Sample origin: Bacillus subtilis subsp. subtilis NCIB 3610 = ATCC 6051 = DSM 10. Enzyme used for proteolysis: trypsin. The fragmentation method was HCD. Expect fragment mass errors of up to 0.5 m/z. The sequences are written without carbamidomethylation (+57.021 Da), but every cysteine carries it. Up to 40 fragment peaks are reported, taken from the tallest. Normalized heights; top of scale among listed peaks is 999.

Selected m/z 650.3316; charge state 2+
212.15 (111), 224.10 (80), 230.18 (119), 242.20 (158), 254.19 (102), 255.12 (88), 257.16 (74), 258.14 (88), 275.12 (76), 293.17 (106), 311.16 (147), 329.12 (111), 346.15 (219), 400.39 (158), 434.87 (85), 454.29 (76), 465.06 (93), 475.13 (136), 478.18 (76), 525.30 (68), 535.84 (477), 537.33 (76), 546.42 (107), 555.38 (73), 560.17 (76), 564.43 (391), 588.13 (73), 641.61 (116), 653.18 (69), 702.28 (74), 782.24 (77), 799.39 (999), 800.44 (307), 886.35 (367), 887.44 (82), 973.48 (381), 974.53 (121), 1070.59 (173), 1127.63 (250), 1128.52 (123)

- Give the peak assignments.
  m/z 275.12: y2 +QK
m/z 346.15: y3 +A
m/z 475.13: y4 +E
m/z 588.13: y5 +L
m/z 702.28: y6 +N
m/z 799.39: y7 +P
m/z 400.39: y7++
m/z 886.35: y8 +S
m/z 973.48: y9 +S
m/z 1070.59: y10 +P
m/z 535.84: y10++
m/z 1127.63: y11 +G
m/z 564.43: y11++
m/z 230.18: b3 +TAG
m/z 257.16: y2-H2O
m/z 258.14: y2-NH3
m/z 329.12: y3-NH3
m/z 782.24: y7-NH3
m/z 434.87: y8-H2O++
m/z 478.18: y9-H2O++
m/z 555.38: y11-H2O++
m/z 212.15: b3-H2O
m/z 641.61: precursor-H2O++
m/z 800.44: y7 13C
m/z 887.44: y8 13C
m/z 974.53: y9 13C
m/z 1128.52: y11 13C

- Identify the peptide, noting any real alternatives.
  TAGPSSPNLEAQK
P(correct): 0.99